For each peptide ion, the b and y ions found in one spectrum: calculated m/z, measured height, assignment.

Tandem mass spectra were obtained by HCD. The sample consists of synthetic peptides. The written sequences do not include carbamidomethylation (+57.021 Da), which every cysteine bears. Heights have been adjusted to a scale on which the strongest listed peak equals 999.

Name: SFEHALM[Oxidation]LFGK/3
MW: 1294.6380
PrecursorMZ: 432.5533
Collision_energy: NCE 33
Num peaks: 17
147.113 480 y1
204.134 999 y2
235.108 240 b2
351.203 789 y3
362.707 40 y6++
464.287 410 y4
466.755 350 y8++
501.209 130 b4
531.276 130 y9++
572.246 290 b5
604.810 70 y10++
611.322 230 y5
685.330 250 b6
724.406 140 y6
795.443 340 y7
832.366 80 b7
932.502 40 y8

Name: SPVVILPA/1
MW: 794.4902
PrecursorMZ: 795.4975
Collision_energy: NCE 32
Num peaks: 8
185.092 50 b2
187.108 180 y2
284.160 450 b3
300.192 80 y3
383.229 999 b4
413.276 20 y4
496.313 919 b5
609.397 200 b6

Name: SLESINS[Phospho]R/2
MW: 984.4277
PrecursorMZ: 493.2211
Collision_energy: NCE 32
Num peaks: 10
175.119 250 y1
201.123 999 b2
285.126 20 y4++
330.166 110 b3
342.117 60 y2
417.198 30 b4
456.160 120 y3
569.244 90 y4
656.276 519 y5
785.319 250 y6

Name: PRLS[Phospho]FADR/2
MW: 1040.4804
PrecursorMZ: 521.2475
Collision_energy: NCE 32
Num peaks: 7
175.119 999 y1
254.161 290 b2
290.146 50 y2
361.183 70 y3
367.245 50 b3
508.251 250 y4
867.376 70 b7

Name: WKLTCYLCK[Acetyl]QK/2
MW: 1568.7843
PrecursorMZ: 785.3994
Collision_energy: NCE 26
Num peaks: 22
147.113 40 y1
275.171 60 y2
315.182 350 b2
428.266 280 b3
445.277 90 y3
529.313 70 b4
605.308 210 y4
628.312 30 y9++
689.344 40 b5
692.360 390 y10++
712.347 20 b10++
718.392 130 y5
852.407 40 b6
881.455 160 y6
965.491 80 b7
1041.486 280 y7
1125.522 50 b8
1142.533 619 y8
1255.617 999 y9
1295.628 50 b9
1383.712 30 y10
1423.686 50 b10

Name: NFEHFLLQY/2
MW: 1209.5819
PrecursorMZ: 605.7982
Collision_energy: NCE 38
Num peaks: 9
182.081 919 y1
262.119 170 b2
310.140 90 y2
338.148 50 b5++
391.161 140 b3
528.220 839 b4
675.289 999 b5
788.373 679 b6
901.457 130 b7

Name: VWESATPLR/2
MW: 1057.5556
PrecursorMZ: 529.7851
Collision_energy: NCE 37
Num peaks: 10
175.119 160 y1
286.155 240 b2
288.203 10 y2
385.256 160 y3
415.198 20 b3
486.303 120 y4
557.341 140 y5
644.373 659 y6
773.415 999 y7
959.495 100 y8

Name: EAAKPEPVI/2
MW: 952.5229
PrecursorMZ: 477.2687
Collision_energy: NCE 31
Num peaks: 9
132.102 999 y1
201.087 122 b2
231.170 171 y2
328.223 414 y3
554.318 171 y5
626.314 390 b6
723.367 97 b7
753.451 195 y7
822.436 195 b8